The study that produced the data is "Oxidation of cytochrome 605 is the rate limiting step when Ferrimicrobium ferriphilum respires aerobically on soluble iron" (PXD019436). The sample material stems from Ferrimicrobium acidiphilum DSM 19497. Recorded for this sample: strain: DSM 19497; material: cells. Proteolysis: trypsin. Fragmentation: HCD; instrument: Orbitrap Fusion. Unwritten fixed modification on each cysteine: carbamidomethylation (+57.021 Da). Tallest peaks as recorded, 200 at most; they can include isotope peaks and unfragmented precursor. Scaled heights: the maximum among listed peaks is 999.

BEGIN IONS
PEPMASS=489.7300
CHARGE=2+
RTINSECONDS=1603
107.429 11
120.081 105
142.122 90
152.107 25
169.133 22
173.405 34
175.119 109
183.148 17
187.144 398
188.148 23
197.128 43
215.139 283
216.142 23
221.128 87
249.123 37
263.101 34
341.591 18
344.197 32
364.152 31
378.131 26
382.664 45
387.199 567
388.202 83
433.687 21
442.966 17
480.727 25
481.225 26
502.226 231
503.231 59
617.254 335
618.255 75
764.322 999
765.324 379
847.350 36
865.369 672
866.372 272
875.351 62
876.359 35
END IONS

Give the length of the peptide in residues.
The peptide has 8 residues.

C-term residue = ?
That is arginine (R).

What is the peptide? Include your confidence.
ITFDDPDR (high, 99%)

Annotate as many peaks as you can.
764.322 y6, 865.369 y7, 387.199 y3, 187.144 a2, 765.324 y6 isotope, 617.254 y5, 215.139 b2, 866.372 y7 isotope, 502.226 y4, 175.119 y1, 120.081 Imm-F, 221.128 int. TF-CO, 388.202 y3 isotope, 618.255 y5 isotope, 503.231 y4 isotope, 382.664 y6^2+, 197.128 b2-H2O, 249.123 int. TF, 263.101 int. FD, 344.197 b3-H2O, 364.152 int. TFD, 378.131 int. FDD, 481.225 p-H2O^2+ isotope, 480.727 p-H2O^2+, 216.142 b2 isotope, 188.148 a2 isotope